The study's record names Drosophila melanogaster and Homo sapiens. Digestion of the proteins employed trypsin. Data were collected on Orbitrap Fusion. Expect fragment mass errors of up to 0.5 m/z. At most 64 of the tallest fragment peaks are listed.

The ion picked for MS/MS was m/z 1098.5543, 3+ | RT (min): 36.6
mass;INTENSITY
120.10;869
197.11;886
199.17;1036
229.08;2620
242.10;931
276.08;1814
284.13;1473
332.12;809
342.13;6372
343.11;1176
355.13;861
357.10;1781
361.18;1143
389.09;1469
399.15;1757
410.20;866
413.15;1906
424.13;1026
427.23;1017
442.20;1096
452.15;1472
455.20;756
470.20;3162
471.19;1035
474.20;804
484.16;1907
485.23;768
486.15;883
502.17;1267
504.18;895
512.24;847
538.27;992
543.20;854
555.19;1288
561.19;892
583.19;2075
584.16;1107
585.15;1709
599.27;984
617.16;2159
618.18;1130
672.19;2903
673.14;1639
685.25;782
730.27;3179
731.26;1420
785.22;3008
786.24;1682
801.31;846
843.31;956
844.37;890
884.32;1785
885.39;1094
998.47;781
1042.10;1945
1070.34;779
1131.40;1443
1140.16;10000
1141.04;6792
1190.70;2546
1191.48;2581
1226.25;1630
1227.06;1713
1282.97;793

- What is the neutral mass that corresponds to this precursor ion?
  In daltons, 3292.641, from (m/z − 1.00728) × 3.

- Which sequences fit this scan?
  {"LDILGAFIATPVSSGYC[Carbamidomethyl]LGSSNWVLSTAHEK": "very high, 99%"}

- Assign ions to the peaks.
  276.08 (y2+), 413.15 (y3+), 484.16 (y4+), 585.15 (y5+), 672.19 (y6+), 785.22 (y7+), 884.32 (y8+), 1070.34 (y9+), 1042.10 (y19++), 1140.16 (y21++), 1190.70 (y22++), 1226.25 (y23++), 1282.97 (y24++), 229.08 (b2+), 342.13 (b3+), 455.20 (b4+), 512.24 (b5+), 583.19 (b6+), 730.27 (b7+), 843.31 (b8+), 555.19 (a6+), 485.23 (y4+ iso1), 673.14 (y6+ iso1), 731.26 (b7+ iso1), 786.24 (y7+ iso1), 885.39 (y8+ iso1)

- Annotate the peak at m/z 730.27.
  At m/z 730.27 the ion is b7+, which denotes the first 7 residues (LDILGAF), charge 1+.

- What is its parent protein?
  Integrator complex subunit 9 (IntS9, Q95TS5, Drosophila melanogaster), residues 202 to 232.

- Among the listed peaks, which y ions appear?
  y2, y3, y4, y5, y6, y7, y8, y9, y19, y21, y22, y23 and y24.

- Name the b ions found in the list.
  b2, b3, b4, b5, b6, b7 and b8.